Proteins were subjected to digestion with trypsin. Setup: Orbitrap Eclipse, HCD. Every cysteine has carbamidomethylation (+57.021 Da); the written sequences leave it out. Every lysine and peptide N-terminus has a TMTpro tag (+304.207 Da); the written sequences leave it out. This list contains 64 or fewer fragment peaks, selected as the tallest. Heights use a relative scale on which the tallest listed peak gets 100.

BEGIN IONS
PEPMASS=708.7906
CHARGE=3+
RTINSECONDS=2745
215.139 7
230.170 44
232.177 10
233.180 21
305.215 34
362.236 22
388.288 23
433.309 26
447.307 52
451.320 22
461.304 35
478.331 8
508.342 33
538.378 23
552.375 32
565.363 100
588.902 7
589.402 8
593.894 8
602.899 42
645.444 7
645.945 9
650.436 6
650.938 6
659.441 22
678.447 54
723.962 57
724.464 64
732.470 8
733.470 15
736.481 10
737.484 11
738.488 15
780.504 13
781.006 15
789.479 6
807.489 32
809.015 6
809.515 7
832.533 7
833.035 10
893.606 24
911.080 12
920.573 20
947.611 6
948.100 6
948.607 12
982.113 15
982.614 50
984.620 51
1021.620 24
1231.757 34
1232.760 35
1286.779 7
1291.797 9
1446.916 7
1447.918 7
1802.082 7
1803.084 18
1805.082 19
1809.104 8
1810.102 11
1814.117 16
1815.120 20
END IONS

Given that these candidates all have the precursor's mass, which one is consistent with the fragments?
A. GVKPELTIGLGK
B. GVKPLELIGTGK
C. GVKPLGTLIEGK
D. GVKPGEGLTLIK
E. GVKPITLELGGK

(E)
Matched b and y ions per candidate: 12 for A, 11 for B, 11 for C, 7 for D and 20 for E.

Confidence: high, 99%
Assigned peaks: 215.139 -> internal IT | 305.215 -> intact tag | 362.236 -> b1 | 433.309 -> a2 | 447.307 -> b3++ | 451.320 -> y1 | 461.304 -> b2 | 508.342 -> y2 | 552.375 -> b5++ | 565.363 -> y3 | 593.894 -> b6-H2O++ | 602.899 -> b6++ | 650.436 -> b7-H2O++ | 650.938 -> b7-H2O++ isotope | 659.441 -> b7++ | 678.447 -> y4 | 723.962 -> b8++ | 724.464 -> b8++ isotope | 780.504 -> b9++ | 781.006 -> b9++ isotope | 789.479 -> y5-H2O | 807.489 -> y5 | 809.015 -> b10++ | 809.515 -> b10++ isotope | 832.533 -> y10++ | 833.035 -> y10++ isotope | 893.606 -> b3 | 920.573 -> y6 | 1021.620 -> y7 | 1231.757 -> y9 | 1232.760 -> y9 isotope | 1446.916 -> b8 | 1447.918 -> b8 isotope